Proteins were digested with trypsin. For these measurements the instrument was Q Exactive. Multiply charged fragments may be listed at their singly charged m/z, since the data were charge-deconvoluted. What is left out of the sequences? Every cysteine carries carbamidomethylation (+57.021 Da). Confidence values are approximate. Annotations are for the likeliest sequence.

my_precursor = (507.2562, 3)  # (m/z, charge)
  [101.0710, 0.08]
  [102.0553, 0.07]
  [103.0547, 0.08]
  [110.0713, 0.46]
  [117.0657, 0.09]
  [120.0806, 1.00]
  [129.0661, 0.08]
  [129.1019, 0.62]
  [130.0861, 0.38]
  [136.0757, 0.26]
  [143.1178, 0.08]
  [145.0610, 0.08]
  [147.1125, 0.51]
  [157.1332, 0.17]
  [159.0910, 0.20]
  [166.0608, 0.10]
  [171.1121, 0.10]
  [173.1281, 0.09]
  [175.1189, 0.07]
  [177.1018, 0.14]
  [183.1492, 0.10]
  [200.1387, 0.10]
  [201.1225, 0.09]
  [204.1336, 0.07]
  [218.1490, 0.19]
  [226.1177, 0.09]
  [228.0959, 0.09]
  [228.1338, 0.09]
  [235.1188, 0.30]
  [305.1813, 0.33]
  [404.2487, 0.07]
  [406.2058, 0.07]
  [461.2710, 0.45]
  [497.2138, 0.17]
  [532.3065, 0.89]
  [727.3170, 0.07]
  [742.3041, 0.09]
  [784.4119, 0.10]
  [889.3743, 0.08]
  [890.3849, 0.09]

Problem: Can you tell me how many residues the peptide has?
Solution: Residue count: 15.

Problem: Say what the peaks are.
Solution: 101.0710 internal-AG-28, 110.0713 imm. H, 117.0657 a2, 120.0806 imm. F, 129.0661 internal-AG, 129.1019 y1-18, 130.0861 y1-17, 143.1178 internal-VA-28, 145.0610 b2, 147.1125 y1, 171.1121 internal-VA, 200.1387 y2-18, 201.1225 y2-17, 218.1490 y2, 228.0959 b3-18, 228.1338 internal-VAG, 235.1188 internal-PH, 305.1813 y3, 404.2487 y4, 461.2710 y5, 497.2138 internal-PHFD, 532.3065 y6, 742.3041 b7, 889.3743 b8, 890.3849 b8+i

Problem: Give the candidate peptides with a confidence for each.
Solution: GSTPHFDFVAGVSAK 0.99

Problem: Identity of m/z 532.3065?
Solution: Identity of m/z 532.3065: y6 - the last 6 residues (AGVSAK), charge 1+.

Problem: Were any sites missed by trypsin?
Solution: No.

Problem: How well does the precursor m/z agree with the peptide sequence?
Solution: Theory gives m/z 507.2562; the error is then +0.1 ppm.

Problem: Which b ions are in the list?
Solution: b2, b7 and b8.